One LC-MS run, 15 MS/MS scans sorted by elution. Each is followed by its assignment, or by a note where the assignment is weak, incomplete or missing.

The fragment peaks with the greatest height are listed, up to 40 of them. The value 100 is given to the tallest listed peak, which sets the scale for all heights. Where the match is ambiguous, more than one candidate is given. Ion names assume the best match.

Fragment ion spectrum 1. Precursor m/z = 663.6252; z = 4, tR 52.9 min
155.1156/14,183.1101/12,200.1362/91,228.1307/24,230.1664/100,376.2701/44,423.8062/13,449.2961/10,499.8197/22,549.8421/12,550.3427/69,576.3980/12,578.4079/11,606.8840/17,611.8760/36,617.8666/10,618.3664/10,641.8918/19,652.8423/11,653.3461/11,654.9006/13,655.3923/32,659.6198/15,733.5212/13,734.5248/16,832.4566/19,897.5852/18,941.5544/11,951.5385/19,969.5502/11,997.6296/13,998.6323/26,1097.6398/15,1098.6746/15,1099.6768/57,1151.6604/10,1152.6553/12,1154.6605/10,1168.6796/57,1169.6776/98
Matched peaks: 376.2701 -> y1+ | 733.5212 -> y2+ | 423.8062 -> y3++ | 617.8666 -> y7++ | 652.8423 -> b6++ | 230.1664 -> whole tag | 618.3664 -> y7++ M+1 | 653.3461 -> b6++ M+1
Possible sequences:
  [TMT6plex]-EK[TMT6plex]NQW[Dioxidation]QLSADDLK[TMT6plex]K[TMT6plex]: less likely
Neutral mass: 2650.472 Da

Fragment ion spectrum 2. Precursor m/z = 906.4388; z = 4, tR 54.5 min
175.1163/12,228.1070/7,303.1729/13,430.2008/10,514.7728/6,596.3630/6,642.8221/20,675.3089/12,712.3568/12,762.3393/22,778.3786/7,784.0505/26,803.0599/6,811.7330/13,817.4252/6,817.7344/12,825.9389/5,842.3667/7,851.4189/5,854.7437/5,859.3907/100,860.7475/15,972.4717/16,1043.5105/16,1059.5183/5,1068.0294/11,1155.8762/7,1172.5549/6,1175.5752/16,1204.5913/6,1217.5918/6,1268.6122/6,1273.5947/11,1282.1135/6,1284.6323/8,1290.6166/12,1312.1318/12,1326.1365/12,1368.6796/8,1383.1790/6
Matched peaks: 175.1163 -> y1+ | 303.1729 -> y2+ | 675.3089 -> y5+ | 762.3393 -> y6+ | 859.3907 -> y7+ | 430.2008 -> y7++ | 972.4717 -> y8+ | 1043.5105 -> y9+ | 1172.5549 -> y10+ | 1273.5947 -> y11+ | 1284.6323 -> b9+ | 642.8221 -> b9++ | 825.9389 -> b12++ | 1068.0294 -> b17++ | 712.3568 -> b17+++ | 1175.5752 -> b19++ | 784.0505 -> b19+++ | 817.7344 -> b20+++ | 1290.6166 -> b21++ | 860.7475 -> b21+++ | 1326.1365 -> b22++ | 842.3667 -> y7-NH3+ | 596.3630 -> b3-NH3+ | 817.4252 -> b12-NH3++ | 1059.5183 -> b17-NH3++ | 1217.5918 -> b20-NH3++ | 1282.1135 -> b21-NH3++
Possible sequences:
  [TMT6plex]-VRQPEGC[Carbamidomethyl]VEPLRPQSGN[Deamidated]TNTEALPSGWEQR: about even
  [TMT6plex]-VRQPEGC[Carbamidomethyl]VEPLRPQSGNTN[Deamidated]TEALPSGWEQR: less likely
  [TMT6plex]-VRQPEGC[Carbamidomethyl]VEPLRPQ[Deamidated]SGNTNTEALPSGWEQR: less likely
Positional isomers that this scan does not fully resolve.
Neutral mass: 3621.726 Da

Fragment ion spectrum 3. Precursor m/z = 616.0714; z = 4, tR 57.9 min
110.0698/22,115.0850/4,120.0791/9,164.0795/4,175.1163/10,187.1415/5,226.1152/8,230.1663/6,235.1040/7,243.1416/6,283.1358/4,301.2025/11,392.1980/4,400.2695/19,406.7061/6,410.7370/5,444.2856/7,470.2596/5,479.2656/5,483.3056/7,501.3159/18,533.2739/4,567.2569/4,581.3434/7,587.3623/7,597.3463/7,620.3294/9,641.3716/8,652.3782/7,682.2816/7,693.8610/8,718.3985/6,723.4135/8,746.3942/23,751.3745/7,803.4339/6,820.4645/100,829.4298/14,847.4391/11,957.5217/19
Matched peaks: 175.1163 -> y1+ | 444.2856 -> y4+ | 581.3434 -> y5+ | 652.3782 -> y6+ | 723.4135 -> y7+ | 820.4645 -> y8+ | 410.7370 -> y8++ | 957.5217 -> y9+ | 479.2656 -> y9++ | 620.3294 -> y12++ | 693.8610 -> y13++ | 751.3745 -> y14++ | 301.2025 -> b1+ | 400.2695 -> b2+ | 501.3159 -> b3+ | 746.3942 -> b5+ | 847.4391 -> b6+ | 803.4339 -> y8-NH3+ | 483.3056 -> b3-H2O+ | 597.3463 -> b4-H2O+ | 829.4298 -> b6-H2O+ | 718.3985 -> a5+ | 226.1152 -> int PQ | 283.1358 -> int GPQ | 533.2739 -> int PAAHGV | 110.0698 -> imm. H | 120.0791 -> imm. F | 230.1663 -> whole tag
Possible sequences:
  [TMT6plex]-AVTNMTLN[Deamidated]FGPQHPAAHGVLR: almost certain
Calculated monoisotopic mass: 2460.2899 Da
Share of listed intensity explained: 84%
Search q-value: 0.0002
Neutral mass: 2460.256 Da

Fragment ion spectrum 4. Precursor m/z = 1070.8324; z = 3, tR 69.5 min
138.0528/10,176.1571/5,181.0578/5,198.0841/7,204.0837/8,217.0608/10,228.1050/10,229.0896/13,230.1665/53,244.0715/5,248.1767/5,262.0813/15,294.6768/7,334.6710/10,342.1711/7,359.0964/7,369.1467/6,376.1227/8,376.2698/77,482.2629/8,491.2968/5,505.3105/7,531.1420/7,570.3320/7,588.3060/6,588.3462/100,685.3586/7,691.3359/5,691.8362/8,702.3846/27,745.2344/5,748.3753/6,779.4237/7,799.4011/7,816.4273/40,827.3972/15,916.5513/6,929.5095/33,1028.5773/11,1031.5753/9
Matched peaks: 376.2698 -> y1+ | 491.2968 -> y2+ | 588.3462 -> y3+ | 294.6768 -> y3++ | 702.3846 -> y4+ | 816.4273 -> y5+ | 929.5095 -> y6+ | 1028.5773 -> y7+ | 262.0813 -> b2+ | 376.1227 -> b3+ | 570.3320 -> y3-H2O+ | 685.3586 -> y4-NH3+ | 799.4011 -> y5-NH3+ | 198.0841 -> b2-CH4SO+ | 244.0715 -> b2-H2O+ | 359.0964 -> b3-NH3+ | 369.1467 -> b4-CH4SO+ | 531.1420 -> b5-NH3+ | 745.2344 -> b7-NH3+ | 229.0896 -> int NN | 342.1711 -> int INN | 230.1665 -> whole tag
Possible sequences:
  M[Oxidation]NNGDVDLTNDRYSMVGGNLVINNPDK[TMT6plex]: highly likely
Calculated monoisotopic mass: 3209.5284 Da
Share of listed intensity explained: 76%
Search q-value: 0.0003
Neutral mass: 3209.475 Da

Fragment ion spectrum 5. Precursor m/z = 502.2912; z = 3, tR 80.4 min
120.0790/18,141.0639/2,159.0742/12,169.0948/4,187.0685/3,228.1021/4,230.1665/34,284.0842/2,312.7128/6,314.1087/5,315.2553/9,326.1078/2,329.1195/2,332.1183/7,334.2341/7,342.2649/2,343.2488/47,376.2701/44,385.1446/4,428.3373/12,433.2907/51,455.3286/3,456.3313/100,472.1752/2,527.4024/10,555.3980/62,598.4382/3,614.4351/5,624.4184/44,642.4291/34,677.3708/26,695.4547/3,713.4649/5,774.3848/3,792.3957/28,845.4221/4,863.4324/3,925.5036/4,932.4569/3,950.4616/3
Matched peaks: 376.2701 -> y1+ | 433.2907 -> y2+ | 677.3708 -> y4+ | 792.3957 -> y5+ | 863.4324 -> y6+ | 950.4616 -> y7+ | 343.2488 -> b1+ | 456.3313 -> b2+ | 555.3980 -> b3+ | 642.4291 -> b4+ | 713.4649 -> b5+ | 925.5036 -> b7+ | 774.3848 -> y5-H2O+ | 845.4221 -> y6-H2O+ | 932.4569 -> y7-H2O+ | 624.4184 -> b4-H2O+ | 695.4547 -> b5-H2O+ | 315.2553 -> a1+ | 428.3373 -> a2+ | 527.4024 -> a3+ | 614.4351 -> a4+ | 141.0639 -> int SA-H2O | 159.0742 -> int SA | 187.0685 -> int AD | 284.0842 -> int ADD[Dehydrated] | 120.0790 -> imm. F | 230.1665 -> whole tag
Possible sequences:
  [TMT6plex]-LLVSADD[Dehydrated]FGK[TMT6plex]: highly likely
Calculated monoisotopic mass: 1503.8703 Da
Share of listed intensity explained: 92%
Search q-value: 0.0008
Neutral mass: 1503.852 Da

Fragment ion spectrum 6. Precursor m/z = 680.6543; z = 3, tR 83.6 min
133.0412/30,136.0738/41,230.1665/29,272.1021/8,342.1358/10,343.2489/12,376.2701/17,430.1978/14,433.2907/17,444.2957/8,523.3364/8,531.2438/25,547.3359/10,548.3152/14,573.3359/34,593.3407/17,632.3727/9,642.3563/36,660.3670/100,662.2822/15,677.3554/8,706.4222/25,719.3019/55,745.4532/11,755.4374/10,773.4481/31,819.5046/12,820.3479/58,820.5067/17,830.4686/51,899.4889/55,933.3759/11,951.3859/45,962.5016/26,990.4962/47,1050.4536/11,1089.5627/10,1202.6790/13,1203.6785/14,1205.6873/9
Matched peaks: 430.1978 -> y4+ | 531.2438 -> y5+ | 662.2822 -> y6+ | 719.3019 -> y7+ | 820.3479 -> y8+ | 951.3859 -> y9+ | 1050.4536 -> y10+ | 343.2489 -> b1+ | 444.2957 -> b2+ | 573.3359 -> b3+ | 660.3670 -> b4+ | 773.4481 -> b5+ | 830.4686 -> b6+ | 990.4962 -> b7+ | 1089.5627 -> b8+ | 342.1358 -> y3-NH3+ | 933.3759 -> y9-H2O+ | 642.3563 -> b4-H2O+ | 755.4374 -> b5-H2O+ | 632.3727 -> a4+ | 745.4532 -> a5+ | 962.5016 -> a7+ | 133.0412 -> imm. C(cam) | 230.1665 -> whole tag
Possible sequences:
  [TMT6plex]-ITESIGC[Carbamidomethyl]VMTGMTADS[Dehydrated]R: about even
  [TMT6plex]-ITESIGC[Carbamidomethyl]VMTGMTAD[Dehydrated]SR: less likely
Positional isomers that this scan does not fully resolve.
Neutral mass: 2038.941 Da

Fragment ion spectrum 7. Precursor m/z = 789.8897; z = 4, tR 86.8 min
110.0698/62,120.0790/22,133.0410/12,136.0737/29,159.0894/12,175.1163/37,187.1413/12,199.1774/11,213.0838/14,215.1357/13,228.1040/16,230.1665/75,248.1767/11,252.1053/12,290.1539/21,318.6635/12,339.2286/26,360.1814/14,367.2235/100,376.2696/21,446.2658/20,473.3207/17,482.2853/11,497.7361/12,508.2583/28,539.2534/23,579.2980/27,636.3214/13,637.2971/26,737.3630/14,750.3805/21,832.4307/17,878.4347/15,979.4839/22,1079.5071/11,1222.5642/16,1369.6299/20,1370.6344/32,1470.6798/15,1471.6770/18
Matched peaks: 175.1163 -> y1+ | 508.2583 -> y3+ | 637.2971 -> y4+ | 750.3805 -> y5+ | 878.4347 -> y6+ | 979.4839 -> y7+ | 1222.5642 -> y9+ | 1369.6299 -> y10+ | 1470.6798 -> y11+ | 367.2235 -> b1+ | 579.2980 -> b3+ | 290.1539 -> b3++ | 636.3214 -> b4+ | 318.6635 -> b4++ | 737.3630 -> b5+ | 497.7361 -> b7++ | 446.2658 -> b2-H2O+ | 360.1814 -> b5-H2O++ | 539.2534 -> b8-H2O++ | 339.2286 -> a1+ | 187.1413 -> int TI-CO | 213.0838 -> int PN[Deamidated] | 215.1357 -> int TI | 252.1053 -> int NH | 110.0698 -> imm. H | 120.0790 -> imm. F | 159.0894 -> imm. W | 230.1665 -> whole tag | 1370.6344 -> y10+ M+1 | 1471.6770 -> y11+ M+1
Possible sequences:
  [TMT6plex]-HPN[Deamidated]GTQETILLNHTFNETQIEWFR with an M+1 precursor: highly likely
Calculated monoisotopic mass: 3154.5675 Da
Share of listed intensity explained: 83%
Neutral mass: 3155.530 Da (M+1 peak)

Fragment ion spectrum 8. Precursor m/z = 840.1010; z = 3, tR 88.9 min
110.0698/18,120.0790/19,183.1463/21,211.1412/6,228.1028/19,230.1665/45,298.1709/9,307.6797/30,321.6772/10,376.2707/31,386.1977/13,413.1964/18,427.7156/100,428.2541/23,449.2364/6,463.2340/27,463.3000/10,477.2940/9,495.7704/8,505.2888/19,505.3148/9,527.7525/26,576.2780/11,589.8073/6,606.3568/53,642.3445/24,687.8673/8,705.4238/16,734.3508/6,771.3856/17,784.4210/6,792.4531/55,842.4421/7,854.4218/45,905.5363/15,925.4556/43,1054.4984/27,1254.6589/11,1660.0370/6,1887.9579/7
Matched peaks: 376.2707 -> y1+ | 505.3148 -> y2+ | 606.3568 -> y3+ | 705.4238 -> y4+ | 792.4531 -> y5+ | 905.5363 -> y6+ | 1254.6589 -> y9+ | 505.2888 -> b2+ | 642.3445 -> b3+ | 321.6772 -> b3++ | 771.3856 -> b4+ | 386.1977 -> b4++ | 854.4218 -> b5+ | 427.7156 -> b5++ | 925.4556 -> b6+ | 463.2340 -> b6++ | 1054.4984 -> b7+ | 527.7525 -> b7++ | 576.2780 -> b8++ | 477.2940 -> a2+ | 183.1463 -> int PI-CO | 211.1412 -> int PI | 298.1709 -> int PIS | 413.1964 -> int PISD | 110.0698 -> imm. H | 120.0790 -> imm. F | 230.1665 -> whole tag
Possible sequences:
  [TMT6plex]-QFHET[Dehydrated]AEPISDFLSVTEK[TMT6plex]: highly likely
Calculated monoisotopic mass: 2517.3157 Da
Share of listed intensity explained: 83%
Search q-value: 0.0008
Neutral mass: 2517.281 Da

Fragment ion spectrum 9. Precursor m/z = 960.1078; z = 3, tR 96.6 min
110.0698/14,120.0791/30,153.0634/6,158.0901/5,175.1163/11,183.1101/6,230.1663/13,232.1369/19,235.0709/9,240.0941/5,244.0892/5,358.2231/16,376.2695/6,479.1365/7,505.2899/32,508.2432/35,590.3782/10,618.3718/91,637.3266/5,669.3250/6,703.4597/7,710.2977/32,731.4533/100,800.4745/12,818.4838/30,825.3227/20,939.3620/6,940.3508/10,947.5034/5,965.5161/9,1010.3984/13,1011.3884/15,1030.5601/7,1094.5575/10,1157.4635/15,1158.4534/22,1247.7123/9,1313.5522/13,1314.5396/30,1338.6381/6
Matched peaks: 175.1163 -> y1+ | 232.1369 -> y2+ | 508.2432 -> y4+ | 710.2977 -> y6+ | 825.3227 -> y7+ | 940.3508 -> y8+ | 1011.3884 -> y9+ | 1158.4534 -> y10+ | 1314.5396 -> y12+ | 358.2231 -> b1+ | 505.2899 -> b2+ | 618.3718 -> b3+ | 731.4533 -> b4+ | 818.4838 -> b5+ | 965.5161 -> b6+ | 1094.5575 -> b7+ | 158.0901 -> y1-NH3+ | 800.4745 -> b5-H2O+ | 947.5034 -> b6-H2O+ | 1030.5601 -> b7-CH4SO+ | 590.3782 -> a3+ | 703.4597 -> a4+ | 235.0709 -> int SM[Oxidation] | 244.0892 -> int EN | 120.0791 -> imm. F | 230.1663 -> whole tag
Possible sequences:
  [TMT6plex]-QFLISM[Oxidation]ENEQVGVFAN[Deamidated]DSDFEGR: more likely than not
  [TMT6plex]-QFLISM[Oxidation]ENEQVGVFANDSDFEGR with an M+1 precursor: less likely
Either deamidation, or the instrument picked a heavier isotope.
Neutral mass: 2877.302 Da

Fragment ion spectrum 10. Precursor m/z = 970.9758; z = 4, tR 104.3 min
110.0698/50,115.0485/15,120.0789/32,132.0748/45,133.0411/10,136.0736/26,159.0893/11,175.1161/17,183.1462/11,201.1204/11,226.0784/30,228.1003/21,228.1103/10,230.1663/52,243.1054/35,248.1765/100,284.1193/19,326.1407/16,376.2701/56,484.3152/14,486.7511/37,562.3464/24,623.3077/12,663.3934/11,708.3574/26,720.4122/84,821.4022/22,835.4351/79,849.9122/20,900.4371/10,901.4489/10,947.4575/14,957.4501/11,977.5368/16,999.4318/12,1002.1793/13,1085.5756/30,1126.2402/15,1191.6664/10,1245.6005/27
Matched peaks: 376.2701 -> y1+ | 562.3464 -> y2+ | 663.3934 -> y3+ | 720.4122 -> y4+ | 835.4351 -> y5+ | 486.7511 -> y6++ | 1085.5756 -> y7+ | 1245.6005 -> y8+ | 623.3077 -> y8++ | 708.3574 -> y10++ | 821.4022 -> y12++ | 849.9122 -> y13++ | 900.4371 -> y14++ | 957.4501 -> y15++ | 284.1193 -> int GPE | 110.0698 -> imm. H | 120.0789 -> imm. F | 133.0411 -> imm. C(cam) | 159.0893 -> imm. W | 230.1663 -> whole tag
Possible sequences:
  [TMT6plex]-NQM[Oxidation]N[Deamidated]GTLTAVESFLTINTGPEGLC[Carbamidomethyl]IHDGTWK[TMT6plex] with an M+1 precursor: more likely than not
  [TMT6plex]-N[Deamidated]QM[Oxidation]NGTLTAVESFLTINTGPEGLC[Carbamidomethyl]IHDGTWK[TMT6plex] with an M+1 precursor: less likely
Neutral mass: 3879.874 Da (M+1 peak)

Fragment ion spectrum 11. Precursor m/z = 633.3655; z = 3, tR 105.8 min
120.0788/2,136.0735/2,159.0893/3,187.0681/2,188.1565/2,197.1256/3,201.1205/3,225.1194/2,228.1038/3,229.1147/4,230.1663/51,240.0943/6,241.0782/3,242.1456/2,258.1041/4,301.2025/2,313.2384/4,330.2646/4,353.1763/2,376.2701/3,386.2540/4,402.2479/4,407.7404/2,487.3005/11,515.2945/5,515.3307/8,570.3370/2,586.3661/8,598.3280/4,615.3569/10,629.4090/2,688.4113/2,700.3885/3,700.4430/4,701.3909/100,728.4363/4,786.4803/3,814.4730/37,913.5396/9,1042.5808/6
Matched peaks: 376.2701 -> y1+ | 487.3005 -> y2+ | 615.3569 -> y3+ | 728.4363 -> y4+ | 301.2025 -> b1+ | 402.2479 -> b2+ | 515.3307 -> b3+ | 586.3661 -> b4+ | 701.3909 -> b5+ | 814.4730 -> b6+ | 913.5396 -> b7+ | 1042.5808 -> b8+ | 598.3280 -> y3-NH3+ | 786.4803 -> a6+ | 187.0681 -> int AD | 201.1205 -> int DI-CO | 229.1147 -> int DI | 240.0943 -> int QE[Dehydrated] | 242.1456 -> int QL | 258.1041 -> int EQ | 353.1763 -> int LQE[Dehydrated] | 230.1663 -> whole tag
Possible sequences:
  [TMT6plex]-ATLADIVEQLQE[Dehydrated]K[TMT6plex]: highly likely
Calculated monoisotopic mass: 1897.0926 Da
Share of listed intensity explained: 85%
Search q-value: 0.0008
Neutral mass: 1897.075 Da

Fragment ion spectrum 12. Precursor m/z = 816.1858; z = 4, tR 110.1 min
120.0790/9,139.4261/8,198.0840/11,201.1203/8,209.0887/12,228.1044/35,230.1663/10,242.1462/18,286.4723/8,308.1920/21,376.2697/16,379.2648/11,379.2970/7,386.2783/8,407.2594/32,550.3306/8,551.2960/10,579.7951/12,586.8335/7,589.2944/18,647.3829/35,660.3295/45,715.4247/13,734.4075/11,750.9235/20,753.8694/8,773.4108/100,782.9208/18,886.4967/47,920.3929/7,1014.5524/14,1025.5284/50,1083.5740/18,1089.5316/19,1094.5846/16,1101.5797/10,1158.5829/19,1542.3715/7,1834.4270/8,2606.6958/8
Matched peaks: 376.2697 -> y1+ | 550.3306 -> y3+ | 647.3829 -> y4+ | 734.4075 -> y5+ | 1158.5829 -> y9+ | 579.7951 -> y9++ | 782.9208 -> y13++ | 589.2944 -> b3+ | 660.3295 -> b4+ | 773.4108 -> b5+ | 886.4967 -> b6+ | 1014.5524 -> b7+ | 1101.5797 -> b8+ | 1094.5846 -> y9-CH4SO+ | 750.9235 -> y13-CH4SO++ | 1083.5740 -> b8-H2O+ | 201.1203 -> int SI | 242.1462 -> int LQ | 308.1920 -> int PPL | 407.2594 -> int PPLV | 230.1663 -> whole tag
Possible sequences:
  [TMT6plex]-ETEALLQSIGISPEPPLVPT[Dehydrated]PM[Oxidation]SPSSK[TMT6plex]: less likely
  [TMT6plex]-ETEALLQSIGISPEPPLVPTPM[Oxidation]S[Dehydrated]PSSK[TMT6plex]: less likely
Positional isomers that this scan does not fully resolve.
Neutral mass: 3260.714 Da

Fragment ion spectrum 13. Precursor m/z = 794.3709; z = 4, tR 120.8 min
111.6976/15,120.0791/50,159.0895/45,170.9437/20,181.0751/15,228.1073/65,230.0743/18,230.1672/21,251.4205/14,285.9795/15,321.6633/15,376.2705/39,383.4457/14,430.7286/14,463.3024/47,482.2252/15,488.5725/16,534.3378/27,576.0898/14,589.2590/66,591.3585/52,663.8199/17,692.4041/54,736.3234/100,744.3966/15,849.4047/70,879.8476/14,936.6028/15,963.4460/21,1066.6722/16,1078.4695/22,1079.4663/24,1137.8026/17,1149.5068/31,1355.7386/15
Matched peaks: 376.2705 -> y1+ | 463.3024 -> y2+ | 534.3378 -> y3+ | 591.3585 -> y4+ | 692.4041 -> y5+ | 589.2590 -> b3+ | 736.3234 -> b4+ | 849.4047 -> b5+ | 963.4460 -> b6+ | 1078.4695 -> b7+ | 1149.5068 -> b8+ | 230.0743 -> int NN[Deamidated] | 120.0791 -> imm. F | 159.0895 -> imm. W | 230.1672 -> whole tag | 1079.4663 -> b7+ M+1
Possible sequences:
  [TMT6plex]-EDDFLNN[Deamidated]AMSSLYSGWSSFTTGASK[TMT6plex]: highly likely
Calculated monoisotopic mass: 3173.4905 Da
Share of listed intensity explained: 67%
Neutral mass: 3173.454 Da

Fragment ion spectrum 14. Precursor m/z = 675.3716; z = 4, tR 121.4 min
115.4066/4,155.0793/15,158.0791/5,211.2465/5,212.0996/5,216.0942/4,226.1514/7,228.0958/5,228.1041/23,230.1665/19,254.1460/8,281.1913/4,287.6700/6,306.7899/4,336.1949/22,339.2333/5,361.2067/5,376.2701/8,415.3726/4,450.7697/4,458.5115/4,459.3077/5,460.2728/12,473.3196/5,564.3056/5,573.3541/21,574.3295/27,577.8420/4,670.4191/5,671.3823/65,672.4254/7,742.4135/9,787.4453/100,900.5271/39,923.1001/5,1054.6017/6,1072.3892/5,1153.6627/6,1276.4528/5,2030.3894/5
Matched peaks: 376.2701 -> y1+ | 459.3077 -> y2+ | 574.3295 -> y3+ | 287.6700 -> y3++ | 671.3823 -> y4+ | 336.1949 -> y4++ | 742.4135 -> y5+ | 361.2067 -> b1+ | 460.2728 -> b2+ | 573.3541 -> b3+ | 672.4254 -> b4+ | 787.4453 -> b5+ | 900.5271 -> b6+ | 1054.6017 -> b8+ | 1153.6627 -> b9+ | 155.0793 -> int PG | 216.0942 -> int NT | 254.1460 -> int PGV | 230.1665 -> whole tag
Possible sequences:
  [TMT6plex]-MVLVDLPGVINTVTSGMAPDT[Dehydrated]K[TMT6plex]: highly likely
Calculated monoisotopic mass: 2697.4851 Da
Share of listed intensity explained: 76%
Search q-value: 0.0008
Neutral mass: 2697.457 Da

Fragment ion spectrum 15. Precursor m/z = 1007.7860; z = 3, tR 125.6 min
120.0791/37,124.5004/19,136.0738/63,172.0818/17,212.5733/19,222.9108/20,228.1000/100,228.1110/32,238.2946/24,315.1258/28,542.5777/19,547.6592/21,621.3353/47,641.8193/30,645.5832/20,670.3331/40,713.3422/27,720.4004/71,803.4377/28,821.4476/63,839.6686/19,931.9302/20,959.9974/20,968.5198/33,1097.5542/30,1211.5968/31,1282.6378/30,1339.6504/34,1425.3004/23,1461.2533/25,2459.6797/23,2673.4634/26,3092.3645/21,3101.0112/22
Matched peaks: 621.3353 -> b3+ | 720.4004 -> b4+ | 821.4476 -> b5+ | 968.5198 -> b6+ | 1097.5542 -> b7+ | 1211.5968 -> b8+ | 1282.6378 -> b9+ | 1339.6504 -> b10+ | 803.4377 -> b5-H2O+ | 315.1258 -> int ENA | 120.0791 -> imm. F | 136.0738 -> imm. Y
Possible sequences:
  [TMT6plex]-LYDVTFENAGMYQC[Carbamidomethyl]IAENAYGSIY: highly likely
Calculated monoisotopic mass: 3020.3775 Da
Share of listed intensity explained: 46%
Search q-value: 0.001
Neutral mass: 3020.336 Da

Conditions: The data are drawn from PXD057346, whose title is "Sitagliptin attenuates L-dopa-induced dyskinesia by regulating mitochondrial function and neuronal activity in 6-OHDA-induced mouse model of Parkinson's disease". The sample was sourced from Mus musculus. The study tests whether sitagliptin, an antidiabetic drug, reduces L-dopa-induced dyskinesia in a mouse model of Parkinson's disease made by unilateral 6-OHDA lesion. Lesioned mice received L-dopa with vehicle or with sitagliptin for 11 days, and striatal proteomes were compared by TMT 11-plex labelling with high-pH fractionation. The sample: run type: fraction series; material: striatum; mixed conditions: vehicle + L-dopa and sitagliptin + L-dopa; fraction: fraction 09. The proteins underwent trypsin digestion. The measurements used Orbitrap Exploris 240 as the mass spectrometer and HCD for fragmentation.